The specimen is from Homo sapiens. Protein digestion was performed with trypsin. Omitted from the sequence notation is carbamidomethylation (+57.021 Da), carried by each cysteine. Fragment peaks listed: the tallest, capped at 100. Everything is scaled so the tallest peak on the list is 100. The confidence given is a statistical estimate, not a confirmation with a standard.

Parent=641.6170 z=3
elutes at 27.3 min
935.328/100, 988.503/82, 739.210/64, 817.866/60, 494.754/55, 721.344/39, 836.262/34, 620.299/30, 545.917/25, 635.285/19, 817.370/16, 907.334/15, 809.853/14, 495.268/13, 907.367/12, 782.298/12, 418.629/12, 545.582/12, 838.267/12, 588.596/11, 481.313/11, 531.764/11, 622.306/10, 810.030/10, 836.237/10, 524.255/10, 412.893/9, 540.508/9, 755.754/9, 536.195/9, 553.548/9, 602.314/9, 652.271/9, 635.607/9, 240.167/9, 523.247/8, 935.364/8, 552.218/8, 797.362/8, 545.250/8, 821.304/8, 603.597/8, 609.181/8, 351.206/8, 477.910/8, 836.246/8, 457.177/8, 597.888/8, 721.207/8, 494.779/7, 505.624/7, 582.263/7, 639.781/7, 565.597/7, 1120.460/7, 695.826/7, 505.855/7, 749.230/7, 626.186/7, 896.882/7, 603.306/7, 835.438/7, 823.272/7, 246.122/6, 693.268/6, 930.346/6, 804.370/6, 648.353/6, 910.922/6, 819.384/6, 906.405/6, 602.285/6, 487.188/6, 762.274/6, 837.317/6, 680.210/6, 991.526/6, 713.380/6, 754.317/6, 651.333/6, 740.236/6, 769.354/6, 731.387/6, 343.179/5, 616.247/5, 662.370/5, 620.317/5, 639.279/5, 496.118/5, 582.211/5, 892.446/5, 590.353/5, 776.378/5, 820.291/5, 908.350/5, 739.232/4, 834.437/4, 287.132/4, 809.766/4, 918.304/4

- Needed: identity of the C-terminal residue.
  Arginine (R).

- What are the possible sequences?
  DHY(+79.97)QDPVPGITPSSSSR (99%)

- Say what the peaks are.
  418.629 (b6^2+), 494.754 (y10^2+), 496.118 (b3), 523.247 (y5), 536.195 (b9-H2O^2+), 602.285 (y6-H2O), 620.299 (y6), 635.607 (precursor-H2O^3+), 652.271 (b11^2+), 721.207 (b5-H2O), 721.344 (y7), 739.210 (b5), 834.437 (y8), 836.262 (b6), 907.334 (a7), 918.304 (b7-NH3), 935.328 (b7), 988.503 (y10)

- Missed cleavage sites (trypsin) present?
  Zero.

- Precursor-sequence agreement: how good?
  The deviation from the calculated m/z of 641.6142 is +4.4 ppm.